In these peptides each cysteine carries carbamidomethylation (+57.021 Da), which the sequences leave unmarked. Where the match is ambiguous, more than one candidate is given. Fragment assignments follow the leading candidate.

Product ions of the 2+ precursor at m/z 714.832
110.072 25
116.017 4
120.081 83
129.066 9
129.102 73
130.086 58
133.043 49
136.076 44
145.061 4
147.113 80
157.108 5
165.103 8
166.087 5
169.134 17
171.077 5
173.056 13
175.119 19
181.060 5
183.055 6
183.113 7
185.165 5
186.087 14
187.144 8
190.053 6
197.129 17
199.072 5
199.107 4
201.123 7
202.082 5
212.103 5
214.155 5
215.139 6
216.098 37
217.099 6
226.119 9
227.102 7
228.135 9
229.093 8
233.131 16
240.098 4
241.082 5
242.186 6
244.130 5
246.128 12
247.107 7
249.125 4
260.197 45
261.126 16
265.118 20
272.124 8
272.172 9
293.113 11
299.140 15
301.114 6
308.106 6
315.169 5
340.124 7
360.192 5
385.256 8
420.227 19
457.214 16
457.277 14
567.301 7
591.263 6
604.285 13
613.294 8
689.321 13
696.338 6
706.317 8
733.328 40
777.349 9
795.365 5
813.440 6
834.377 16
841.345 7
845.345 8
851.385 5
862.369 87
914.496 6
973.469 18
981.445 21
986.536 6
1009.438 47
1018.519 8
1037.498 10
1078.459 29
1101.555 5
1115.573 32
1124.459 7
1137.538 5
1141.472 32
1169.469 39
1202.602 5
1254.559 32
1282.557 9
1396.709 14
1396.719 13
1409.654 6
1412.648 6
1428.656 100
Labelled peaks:
y1+ +K: 147.113
y2+ +L: 260.197
y3+ +C: 420.227
y4+ +F: 567.301
y5+ +E: 696.338
b4+: 457.214
b5+ +F: 604.285
b6+ +E: 733.328
b7+ +E: 862.369
b8+ +F: 1009.438
b9+ +C: 1169.469
b10+ +L: 1282.557
y1-H2O+: 129.102
y1-NH3+: 130.086
y2-H2O+: 242.186
b7-NH3+: 845.345
a7+: 834.377
a8+: 981.445
a9+: 1141.472
a10+: 1254.559
p-NH3++: 706.317
p+: 1428.656
internal GNE: 301.114
Imm-F: 120.081
Imm-C(cam): 133.043
Match: RGNEFEEFCLK
Certainty: near certain, 99%
Theoretical neutral mass: 1427.6503 Da; Explained intensity: 55%; Bonds covered: 7 of 10; Measured neutral mass: 1427.649 Da; Peptide ends: one end was not made by the enzyme; Stretches of unproven order: R1-E4

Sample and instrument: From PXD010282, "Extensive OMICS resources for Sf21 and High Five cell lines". The study's record names Spodoptera frugiperda and Trichoplusia ni. The sample: strain: Sf21; material: cells; extract: tryptic peptides, high pH reversed-phase prefractionated; method: MaxQuant Andromeda peak list, HCD FTMS. Digest: trypsin. Peaks come from MaxQuant's processed lists, in which most multiply charged fragments are given as 1+.